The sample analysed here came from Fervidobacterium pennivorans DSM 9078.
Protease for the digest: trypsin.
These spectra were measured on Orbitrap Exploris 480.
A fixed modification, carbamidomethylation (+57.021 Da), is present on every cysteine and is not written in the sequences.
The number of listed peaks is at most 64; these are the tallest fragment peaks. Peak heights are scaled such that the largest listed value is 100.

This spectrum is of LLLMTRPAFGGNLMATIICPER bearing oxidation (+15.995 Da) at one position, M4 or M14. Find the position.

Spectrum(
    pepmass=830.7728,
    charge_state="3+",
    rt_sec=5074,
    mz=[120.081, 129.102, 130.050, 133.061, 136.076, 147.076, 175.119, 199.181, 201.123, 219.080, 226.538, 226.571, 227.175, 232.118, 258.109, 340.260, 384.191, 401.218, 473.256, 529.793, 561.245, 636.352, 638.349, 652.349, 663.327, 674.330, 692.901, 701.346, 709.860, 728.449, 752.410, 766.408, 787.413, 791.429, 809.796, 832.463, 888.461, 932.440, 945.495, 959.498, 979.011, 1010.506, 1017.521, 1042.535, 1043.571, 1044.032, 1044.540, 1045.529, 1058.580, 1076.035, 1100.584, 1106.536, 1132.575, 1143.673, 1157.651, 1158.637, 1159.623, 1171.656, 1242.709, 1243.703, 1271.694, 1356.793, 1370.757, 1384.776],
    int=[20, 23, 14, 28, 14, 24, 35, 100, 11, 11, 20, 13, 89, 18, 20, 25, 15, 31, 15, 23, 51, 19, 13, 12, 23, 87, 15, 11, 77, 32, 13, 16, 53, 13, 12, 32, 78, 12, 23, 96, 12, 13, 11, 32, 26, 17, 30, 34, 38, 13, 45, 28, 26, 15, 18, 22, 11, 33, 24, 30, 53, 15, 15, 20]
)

With the modification on M14 there is a fit to b6 at 728.449, y9 at 1106.536 and b12 at 1271.694; with it on M4 there is not. Site = M14; peptide = LLLMTRPAFGGNLM(ox)ATIICPER.

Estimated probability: 99%
Annotated peaks:
175.12 → y1
401.22 → y3
561.25 → y4
674.33 → y5
787.41 → y6
888.46 → y7
959.50 → y8
1106.54 → y9
1010.51 → y18++
1076.04 → y19++
1132.58 → y20++
227.18 → b2
340.26 → b3
728.45 → b6
1157.65 → b11
1271.69 → b12
636.35 → b12++
1384.78 → b13
766.41 → b14++
384.19 → y3-NH3
1042.54 → y9-CH4SO
1044.03 → y19-CH4SO++
199.18 → a2
1243.70 → a12
219.08 → int. M(ox)A
120.08 → immonium F
1044.54 → y19-CH4SO++ M+1